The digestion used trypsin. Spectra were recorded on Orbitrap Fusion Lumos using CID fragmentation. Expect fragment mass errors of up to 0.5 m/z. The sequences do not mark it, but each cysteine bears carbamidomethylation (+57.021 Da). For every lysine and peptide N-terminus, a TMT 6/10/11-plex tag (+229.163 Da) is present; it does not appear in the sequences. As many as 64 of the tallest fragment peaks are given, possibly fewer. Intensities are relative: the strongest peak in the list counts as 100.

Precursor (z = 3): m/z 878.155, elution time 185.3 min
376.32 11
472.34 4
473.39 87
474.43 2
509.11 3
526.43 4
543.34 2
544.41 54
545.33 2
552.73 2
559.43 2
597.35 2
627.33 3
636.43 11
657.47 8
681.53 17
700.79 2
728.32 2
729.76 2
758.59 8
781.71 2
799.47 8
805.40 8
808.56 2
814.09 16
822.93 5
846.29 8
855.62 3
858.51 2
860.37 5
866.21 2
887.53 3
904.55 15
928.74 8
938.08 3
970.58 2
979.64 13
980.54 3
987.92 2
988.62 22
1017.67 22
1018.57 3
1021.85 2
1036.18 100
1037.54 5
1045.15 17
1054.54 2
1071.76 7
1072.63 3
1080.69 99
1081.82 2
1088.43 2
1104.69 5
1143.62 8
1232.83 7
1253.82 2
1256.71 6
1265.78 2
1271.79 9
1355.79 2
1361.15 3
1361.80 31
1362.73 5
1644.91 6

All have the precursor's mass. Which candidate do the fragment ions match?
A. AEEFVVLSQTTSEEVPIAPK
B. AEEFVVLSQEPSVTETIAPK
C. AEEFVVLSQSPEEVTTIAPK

Answer: B, AEEFVVLSQEPSVTETIAPK. Ion matches (b and y): 13 for A, 20 for B and 14 for C.

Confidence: very strong
Labelled peaks: 376.32 is y(1), 473.39 is y(2), 474.43 is y(2) isotope, 526.43 is y(3)-H2O, 544.41 is y(3), 545.33 is y(3) isotope, 559.43 is b(3), 636.43 is y(10)++, 657.47 is y(4), 681.53 is b(10)++, 700.79 is y(11)++, 758.59 is y(5), 799.47 is y(13)-H2O++, 805.40 is b(5), 808.56 is y(13)++, 814.09 is b(13)-H2O++, 822.93 is b(13)++, 887.53 is y(6), 904.55 is b(6), 938.08 is b(15)++, 979.64 is b(16)-H2O++, 988.62 is y(7), 1017.67 is b(7), 1018.57 is b(7) isotope, 1036.18 is b(17)-H2O++, 1037.54 is y(17)++, 1045.15 is b(17)++, 1071.76 is b(18)-H2O++, 1080.69 is b(18)++, 1104.69 is b(8), 1232.83 is b(9), 1253.82 is y(10)-H2O, 1271.79 is y(10), 1361.80 is b(10), 1362.73 is b(10) isotope, 1644.91 is b(13)